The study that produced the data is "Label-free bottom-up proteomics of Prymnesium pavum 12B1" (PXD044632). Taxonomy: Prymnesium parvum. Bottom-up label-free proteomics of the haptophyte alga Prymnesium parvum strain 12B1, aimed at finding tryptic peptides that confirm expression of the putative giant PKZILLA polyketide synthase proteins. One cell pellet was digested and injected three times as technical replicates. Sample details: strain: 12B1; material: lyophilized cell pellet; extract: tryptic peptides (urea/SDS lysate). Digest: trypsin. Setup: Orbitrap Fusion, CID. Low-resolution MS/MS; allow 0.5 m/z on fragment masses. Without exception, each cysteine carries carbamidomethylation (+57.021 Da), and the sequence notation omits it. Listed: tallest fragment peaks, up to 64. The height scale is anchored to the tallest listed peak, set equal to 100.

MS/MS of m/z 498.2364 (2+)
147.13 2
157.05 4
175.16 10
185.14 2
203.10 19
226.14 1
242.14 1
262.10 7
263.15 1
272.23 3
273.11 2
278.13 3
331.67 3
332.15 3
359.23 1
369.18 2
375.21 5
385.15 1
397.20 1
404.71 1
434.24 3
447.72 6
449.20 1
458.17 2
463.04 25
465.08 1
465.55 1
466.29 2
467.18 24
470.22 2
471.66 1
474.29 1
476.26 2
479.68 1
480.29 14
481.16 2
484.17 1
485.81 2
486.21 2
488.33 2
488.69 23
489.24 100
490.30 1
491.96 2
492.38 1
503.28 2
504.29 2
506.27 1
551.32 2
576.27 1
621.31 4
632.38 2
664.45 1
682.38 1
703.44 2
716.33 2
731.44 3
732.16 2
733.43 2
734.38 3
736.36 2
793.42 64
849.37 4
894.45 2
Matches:
* TTGDM[Oxidation]VLDK 99%
Modifications: oxidation on M5 | Molecular formula: C40H70N10O17S | Calculated mass: 994.4641 Da | Precursor error: -5.9 ppm | Matched intensity: 55% | Bond coverage: 4 of 8 | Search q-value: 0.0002 | From protein: hydroxymethylbilane synthase (AB1Y20_003797, A0AB34J8B4) | Neutral mass: 994.458 Da
Identified fragments: 147.13 y1 | 175.16 a2 | 203.10 b2 | 262.10 y2 | 447.72 y8 2+ | 489.24 prec-H2O 2+ | 504.29 b5-H2O | 716.33 b7-H2O | 734.38 b7 | 793.42 y7 | 849.37 b8